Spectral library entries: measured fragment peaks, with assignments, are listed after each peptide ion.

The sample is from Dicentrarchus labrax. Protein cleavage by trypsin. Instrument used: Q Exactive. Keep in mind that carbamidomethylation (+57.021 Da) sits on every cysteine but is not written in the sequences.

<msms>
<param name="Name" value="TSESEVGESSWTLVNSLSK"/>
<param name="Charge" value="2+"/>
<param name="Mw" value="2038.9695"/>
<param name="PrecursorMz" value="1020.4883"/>
<mz>147.08 147.11 159.09 169.10 171.08 199.07 201.12 216.10 217.08 218.11 228.13 234.14 256.09 294.18 298.14 300.12 315.17 316.15 318.13 324.12 331.79 343.16 387.15 405.16 407.26 428.25 434.26 478.30 498.18 516.19 534.21 543.28 548.30 593.33 596.30 614.31 615.27 647.37 727.40 760.46 787.10 818.21 861.50 900.45 985.49 1047.58 1098.58 1134.61 1179.21 1221.65 1237.62 1242.69 1261.64 1298.16 1351.69 1360.69 1386.04 1388.70 1389.69 1407.71 1414.74 1430.75 1506.77 1916.99</mz>
<intensity>0.152 0.232 0.144 0.127 0.271 0.317 0.140 0.130 0.332 0.147 0.318 0.323 0.120 0.142 0.121 0.324 0.567 0.166 0.185 0.127 0.123 0.152 0.138 0.120 0.172 0.120 0.239 0.217 0.215 0.384 0.177 0.151 0.483 0.164 0.362 0.332 0.122 0.324 0.145 0.289 0.137 0.143 0.372 0.138 0.188 0.172 0.220 0.304 0.127 0.574 0.145 0.130 0.409 0.133 0.182 0.159 0.130 0.143 0.144 1.000 0.243 0.156 0.558 0.134</intensity>
<label>"" "y1" "imm W" "" "b2-H2O" "internal SE-H2O" "internal SL" "" "internal SE" "" "" "y2" "" "" "internal SEV-H2O" "b3-H2O" "internal NSL" "internal SEV" "b3" "" "" "" "b4-H2O" "b4" "" "internal TLVN" "y4" "" "" "b5-H2O" "b5" "" "y5" "" "" "" "b6-H2O" "y6" "" "y7" "" "" "y8" "" "" "y9" "" "y10" "" "y11" "" "" "" "" "" "" "" "" "y13-H2O" "y13" "" "" "y14" ""</label>
</msms>
Certainty: very high

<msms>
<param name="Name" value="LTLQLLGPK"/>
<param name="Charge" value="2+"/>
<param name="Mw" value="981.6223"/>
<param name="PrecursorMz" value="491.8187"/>
<mz>69.07 70.07 72.08 74.06 84.05 84.08 86.10 101.07 104.05 117.10 120.08 125.11 127.09 129.10 130.09 131.12 141.10 142.12 147.11 152.11 155.08 169.10 169.13 173.13 175.09 175.12 183.11 187.14 197.13 201.12 203.08 215.09 215.14 225.12 229.12 232.14 242.15 244.17 261.16 283.18 301.19 310.21 312.63 314.15 339.20 342.15 343.20 353.67 355.23 362.18 384.75 396.15 414.27 460.29 527.36 589.22 598.39 624.26 637.40 638.39 639.31 655.41 768.50 869.55</mz>
<intensity>0.027 0.123 0.260 0.021 0.024 0.071 1.000 0.039 0.022 0.029 0.043 0.025 0.069 0.043 0.038 0.015 0.015 0.095 0.037 0.047 0.015 0.016 0.036 0.015 0.037 0.027 0.015 0.248 0.064 0.029 0.012 0.049 0.130 0.014 0.022 0.013 0.060 0.043 0.023 0.019 0.146 0.023 0.044 0.021 0.015 0.032 0.014 0.013 0.034 0.013 0.012 0.016 0.072 0.017 0.088 0.015 0.019 0.018 0.015 0.038 0.016 0.083 0.109 0.037</intensity>
<label>"" "imm P" "" "imm T" "imm Q-NH3" "imm K-NH3" "imm L/I" "imm Q" "" "" "" "" "internal GP-CO" "y1-H2O" "y1-NH3" "" "" "" "y1" "" "internal GP" "" "" "" "" "" "" "a2" "b2-H2O" "" "" "" "b2" "" "" "" "internal LQ" "y2" "" "y3-H2O" "y3" "b3-H2O" "" "" "" "" "internal TLQ" "" "internal LQL" "" "y7^2" "" "y4" "" "y5" "" "" "" "" "y6-NH3" "" "y6" "y7" "y8"</label>
</msms>
Certainty: very high